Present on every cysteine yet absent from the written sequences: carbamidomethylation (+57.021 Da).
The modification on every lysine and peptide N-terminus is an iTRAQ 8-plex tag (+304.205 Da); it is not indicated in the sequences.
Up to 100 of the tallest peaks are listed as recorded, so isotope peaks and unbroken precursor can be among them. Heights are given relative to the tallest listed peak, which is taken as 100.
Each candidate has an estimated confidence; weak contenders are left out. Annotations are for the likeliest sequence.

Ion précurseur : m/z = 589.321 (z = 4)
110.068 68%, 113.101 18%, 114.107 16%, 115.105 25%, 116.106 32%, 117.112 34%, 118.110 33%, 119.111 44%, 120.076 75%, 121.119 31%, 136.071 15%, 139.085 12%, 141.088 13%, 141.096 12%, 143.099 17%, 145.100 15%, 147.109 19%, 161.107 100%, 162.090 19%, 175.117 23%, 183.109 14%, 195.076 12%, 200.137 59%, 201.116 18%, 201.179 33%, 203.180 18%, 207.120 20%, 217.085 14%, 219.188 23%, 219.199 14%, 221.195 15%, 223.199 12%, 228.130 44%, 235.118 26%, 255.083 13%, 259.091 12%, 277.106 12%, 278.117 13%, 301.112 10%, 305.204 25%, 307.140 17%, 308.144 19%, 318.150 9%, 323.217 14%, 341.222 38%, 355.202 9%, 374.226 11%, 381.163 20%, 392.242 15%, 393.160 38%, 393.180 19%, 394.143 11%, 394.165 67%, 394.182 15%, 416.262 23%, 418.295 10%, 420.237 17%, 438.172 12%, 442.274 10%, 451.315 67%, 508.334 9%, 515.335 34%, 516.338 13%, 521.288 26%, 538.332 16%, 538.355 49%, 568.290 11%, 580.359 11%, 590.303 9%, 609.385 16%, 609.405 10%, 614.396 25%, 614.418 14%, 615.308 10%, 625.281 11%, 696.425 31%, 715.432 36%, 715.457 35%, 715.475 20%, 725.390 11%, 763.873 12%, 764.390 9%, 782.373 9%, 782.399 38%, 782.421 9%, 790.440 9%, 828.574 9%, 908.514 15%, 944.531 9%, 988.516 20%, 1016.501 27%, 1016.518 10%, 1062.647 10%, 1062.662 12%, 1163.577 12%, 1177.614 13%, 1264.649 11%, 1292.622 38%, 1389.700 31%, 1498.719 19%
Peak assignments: 119.11 tag reporter, 782.40 b5, 1292.62 b9, 715.46 y7, 117.11 tag reporter, 515.34 y5, 118.11 tag reporter, 116.11 tag reporter, 1389.70 b10, 121.12 tag reporter, 521.29 b2, 115.11 tag reporter, 614.40 y6, 416.26 y4, 175.12 y1, 988.52 a7, 113.10 tag reporter, 114.11 tag reporter, 392.24 b1, 516.34 y5 iso1, 763.87 b11 2+, 1163.58 b8, 725.39 b4, 1016.52 b7, 1062.65 y10, 764.39 b5-H2O
First choice: SEFGGPHFEPHITVVGAIR, 99%
Modifications: only the fixed ones
Chemical formula: C101[13C]7H164N29[15N]O29
Theoretical neutral mass: 2353.2486 Da
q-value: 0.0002
Protein: Cyclic phosphodiesterase (Ahy_B03g061660, A0A444ZRF3)
Protein positions: 30-48
Organism: Arachis hypogaea
Observed mass: 2353.255 Da
Stretches of unproven order: F3-G4, P6-H7, G16-I18

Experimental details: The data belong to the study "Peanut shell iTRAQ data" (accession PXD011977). The sample is from Arachis hypogaea. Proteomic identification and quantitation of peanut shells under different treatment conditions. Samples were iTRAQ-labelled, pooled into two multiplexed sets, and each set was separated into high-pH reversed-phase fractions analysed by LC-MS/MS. Sample conditions: run type: fraction series; material: shell; extract: high-pH reversed-phase peptide fraction; itraq channels: mixed treatment conditions. The proteins underwent trypsin digestion. Mass spectrometer used: TripleTOF 5600.